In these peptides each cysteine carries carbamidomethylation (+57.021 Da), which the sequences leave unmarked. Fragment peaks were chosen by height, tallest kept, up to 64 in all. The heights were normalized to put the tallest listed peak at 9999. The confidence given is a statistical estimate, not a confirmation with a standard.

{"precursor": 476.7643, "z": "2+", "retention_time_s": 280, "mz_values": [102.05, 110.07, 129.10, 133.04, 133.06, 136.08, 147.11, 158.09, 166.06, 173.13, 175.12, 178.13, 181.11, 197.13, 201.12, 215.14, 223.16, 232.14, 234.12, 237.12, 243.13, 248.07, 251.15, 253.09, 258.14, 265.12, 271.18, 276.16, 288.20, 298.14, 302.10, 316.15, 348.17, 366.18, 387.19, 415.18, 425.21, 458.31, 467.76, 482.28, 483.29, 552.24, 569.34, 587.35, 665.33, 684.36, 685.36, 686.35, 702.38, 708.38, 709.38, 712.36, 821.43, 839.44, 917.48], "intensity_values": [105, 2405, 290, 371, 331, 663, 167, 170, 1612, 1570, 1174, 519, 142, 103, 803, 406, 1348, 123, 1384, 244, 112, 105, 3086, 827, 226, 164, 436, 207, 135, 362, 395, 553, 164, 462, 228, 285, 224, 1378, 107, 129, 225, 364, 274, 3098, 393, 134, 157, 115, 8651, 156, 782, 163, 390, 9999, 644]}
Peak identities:
- 175.12: y1 +R
- 288.20: y2 +I
- 458.31: y4 +GI
- 587.35: y5 +E
- 702.38: y6 +D
- 839.44: y7 +H
- 251.15: b2 +LH
- 366.18: b3 +D
- 552.24: b5 +EG
- 665.33: b6 +I
- 158.09: y1-NH3
- 271.18: y2-NH3
- 569.34: y5-H2O
- 684.36: y6-H2O
- 685.36: y6-NH3
- 821.43: y7-H2O
- 348.17: b3-H2O
- 223.16: a2
- 467.76: precursor-H2O^2+
- 253.09: int(HD)
- 302.10: int(DEG)
- 415.18: int(DEGI)
- 102.05: imm(E)
- 110.07: imm(H)
Match: LHDEGIIR
ID confidence: firm
PTMs: none
Formula: C41H69N13O13
Calculated monoisotopic mass: 951.5138 Da
Bond coverage: 7 of 7
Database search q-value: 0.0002
Order not fixed by the main ion series: none

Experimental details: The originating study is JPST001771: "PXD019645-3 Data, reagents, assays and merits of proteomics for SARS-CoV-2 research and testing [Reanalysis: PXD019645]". Sample conditions: material: cells. The digestion used trypsin. Recorded on Orbitrap Fusion Lumos.